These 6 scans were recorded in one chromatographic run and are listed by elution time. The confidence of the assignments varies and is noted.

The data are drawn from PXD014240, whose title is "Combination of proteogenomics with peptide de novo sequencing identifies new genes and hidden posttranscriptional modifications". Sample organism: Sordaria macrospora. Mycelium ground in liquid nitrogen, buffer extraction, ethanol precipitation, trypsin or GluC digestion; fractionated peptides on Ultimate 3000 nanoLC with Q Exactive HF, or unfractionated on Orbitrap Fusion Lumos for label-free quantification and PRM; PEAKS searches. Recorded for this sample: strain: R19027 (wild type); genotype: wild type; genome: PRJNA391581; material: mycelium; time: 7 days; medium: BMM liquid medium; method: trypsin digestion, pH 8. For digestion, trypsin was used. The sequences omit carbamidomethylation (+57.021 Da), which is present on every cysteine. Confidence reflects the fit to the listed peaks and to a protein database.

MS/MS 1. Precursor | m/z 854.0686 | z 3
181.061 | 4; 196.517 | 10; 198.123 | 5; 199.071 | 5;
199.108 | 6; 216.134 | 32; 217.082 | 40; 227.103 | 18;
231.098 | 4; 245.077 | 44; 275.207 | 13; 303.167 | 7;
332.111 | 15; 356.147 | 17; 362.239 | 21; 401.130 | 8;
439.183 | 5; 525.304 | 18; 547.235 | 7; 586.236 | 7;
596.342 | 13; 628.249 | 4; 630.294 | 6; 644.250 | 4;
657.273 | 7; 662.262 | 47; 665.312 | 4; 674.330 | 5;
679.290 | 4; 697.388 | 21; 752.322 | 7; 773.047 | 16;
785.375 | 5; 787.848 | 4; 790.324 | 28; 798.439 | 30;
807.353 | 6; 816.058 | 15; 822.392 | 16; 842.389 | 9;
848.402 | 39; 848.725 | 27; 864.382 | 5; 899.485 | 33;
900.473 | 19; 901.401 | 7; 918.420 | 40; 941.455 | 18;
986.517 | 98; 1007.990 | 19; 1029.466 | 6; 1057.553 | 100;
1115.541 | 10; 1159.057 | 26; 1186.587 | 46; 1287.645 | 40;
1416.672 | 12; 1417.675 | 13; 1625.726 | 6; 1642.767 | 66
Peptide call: no confident match

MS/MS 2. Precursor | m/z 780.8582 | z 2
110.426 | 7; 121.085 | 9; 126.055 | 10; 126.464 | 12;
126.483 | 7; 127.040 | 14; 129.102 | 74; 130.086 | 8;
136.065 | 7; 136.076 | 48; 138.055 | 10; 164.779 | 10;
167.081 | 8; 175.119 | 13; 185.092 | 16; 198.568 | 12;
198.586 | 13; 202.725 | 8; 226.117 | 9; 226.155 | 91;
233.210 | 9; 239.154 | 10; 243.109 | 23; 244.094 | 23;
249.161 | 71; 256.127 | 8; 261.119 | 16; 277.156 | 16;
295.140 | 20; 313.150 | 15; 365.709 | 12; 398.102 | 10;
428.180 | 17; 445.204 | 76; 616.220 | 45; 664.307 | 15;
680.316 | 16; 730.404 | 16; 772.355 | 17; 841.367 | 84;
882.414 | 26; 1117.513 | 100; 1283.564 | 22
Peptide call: unassigned

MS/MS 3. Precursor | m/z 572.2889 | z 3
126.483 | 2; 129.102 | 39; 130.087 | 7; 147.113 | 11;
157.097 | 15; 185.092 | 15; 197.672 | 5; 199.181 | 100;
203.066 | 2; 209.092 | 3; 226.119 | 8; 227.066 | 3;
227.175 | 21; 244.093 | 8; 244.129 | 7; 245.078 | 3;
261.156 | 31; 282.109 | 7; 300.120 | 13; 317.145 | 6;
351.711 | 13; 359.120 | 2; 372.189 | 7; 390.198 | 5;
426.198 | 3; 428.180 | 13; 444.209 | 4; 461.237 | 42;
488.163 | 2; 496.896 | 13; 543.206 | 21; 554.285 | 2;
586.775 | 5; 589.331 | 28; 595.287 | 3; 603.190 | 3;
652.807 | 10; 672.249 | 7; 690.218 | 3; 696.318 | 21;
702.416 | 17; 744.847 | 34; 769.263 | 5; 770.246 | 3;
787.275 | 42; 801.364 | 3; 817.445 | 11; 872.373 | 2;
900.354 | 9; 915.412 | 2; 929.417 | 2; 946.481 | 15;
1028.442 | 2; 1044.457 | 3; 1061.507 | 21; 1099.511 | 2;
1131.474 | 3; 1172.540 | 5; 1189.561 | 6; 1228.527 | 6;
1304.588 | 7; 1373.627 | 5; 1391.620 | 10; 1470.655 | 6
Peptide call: unknown

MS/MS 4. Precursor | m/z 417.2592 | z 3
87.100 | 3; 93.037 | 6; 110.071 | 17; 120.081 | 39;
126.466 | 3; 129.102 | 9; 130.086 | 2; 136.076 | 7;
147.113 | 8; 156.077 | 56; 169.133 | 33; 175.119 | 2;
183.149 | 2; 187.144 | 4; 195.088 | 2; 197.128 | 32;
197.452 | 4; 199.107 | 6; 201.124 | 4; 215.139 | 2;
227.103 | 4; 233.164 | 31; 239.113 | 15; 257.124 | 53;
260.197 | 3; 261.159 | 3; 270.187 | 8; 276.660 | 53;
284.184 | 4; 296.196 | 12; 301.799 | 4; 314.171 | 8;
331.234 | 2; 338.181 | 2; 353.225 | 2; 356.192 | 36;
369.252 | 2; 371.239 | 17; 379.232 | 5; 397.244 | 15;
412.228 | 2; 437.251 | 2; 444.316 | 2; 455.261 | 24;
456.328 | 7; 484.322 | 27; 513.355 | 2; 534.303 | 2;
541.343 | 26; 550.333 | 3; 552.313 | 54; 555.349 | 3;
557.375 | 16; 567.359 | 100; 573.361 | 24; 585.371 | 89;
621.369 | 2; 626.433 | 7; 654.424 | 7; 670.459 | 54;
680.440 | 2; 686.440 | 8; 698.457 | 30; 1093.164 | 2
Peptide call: no confident match

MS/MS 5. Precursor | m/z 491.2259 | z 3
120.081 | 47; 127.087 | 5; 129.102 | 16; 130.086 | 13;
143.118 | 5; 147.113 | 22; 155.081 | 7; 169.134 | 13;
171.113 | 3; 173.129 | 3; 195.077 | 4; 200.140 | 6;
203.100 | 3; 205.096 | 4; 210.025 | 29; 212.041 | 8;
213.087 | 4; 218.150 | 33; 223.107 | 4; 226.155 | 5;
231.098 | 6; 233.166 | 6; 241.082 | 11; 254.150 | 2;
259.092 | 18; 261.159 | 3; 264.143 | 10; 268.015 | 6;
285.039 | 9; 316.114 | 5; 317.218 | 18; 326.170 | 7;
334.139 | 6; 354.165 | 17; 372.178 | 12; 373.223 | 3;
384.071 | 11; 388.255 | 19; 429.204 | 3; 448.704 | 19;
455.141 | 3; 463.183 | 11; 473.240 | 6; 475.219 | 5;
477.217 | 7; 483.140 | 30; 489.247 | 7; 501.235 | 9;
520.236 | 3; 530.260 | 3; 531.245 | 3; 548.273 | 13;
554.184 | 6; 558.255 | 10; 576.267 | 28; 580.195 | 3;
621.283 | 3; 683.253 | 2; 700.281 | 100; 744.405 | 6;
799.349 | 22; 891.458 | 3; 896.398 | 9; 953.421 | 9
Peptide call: none found

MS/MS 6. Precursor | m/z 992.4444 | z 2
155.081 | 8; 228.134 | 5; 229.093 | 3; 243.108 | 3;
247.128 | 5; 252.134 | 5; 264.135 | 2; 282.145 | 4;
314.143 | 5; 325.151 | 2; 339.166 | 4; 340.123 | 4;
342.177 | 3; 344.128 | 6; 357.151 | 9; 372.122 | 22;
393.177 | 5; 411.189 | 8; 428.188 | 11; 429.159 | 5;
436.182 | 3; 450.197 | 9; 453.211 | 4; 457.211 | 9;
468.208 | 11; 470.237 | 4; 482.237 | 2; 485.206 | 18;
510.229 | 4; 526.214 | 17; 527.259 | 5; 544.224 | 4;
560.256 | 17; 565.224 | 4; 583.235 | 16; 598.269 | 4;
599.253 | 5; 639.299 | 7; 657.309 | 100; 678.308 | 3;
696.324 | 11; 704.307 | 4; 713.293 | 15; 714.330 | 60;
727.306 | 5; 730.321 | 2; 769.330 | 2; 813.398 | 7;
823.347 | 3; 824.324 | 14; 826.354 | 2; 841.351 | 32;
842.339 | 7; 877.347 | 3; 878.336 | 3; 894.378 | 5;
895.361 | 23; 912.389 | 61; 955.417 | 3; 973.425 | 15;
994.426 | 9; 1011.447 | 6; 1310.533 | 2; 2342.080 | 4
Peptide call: unassigned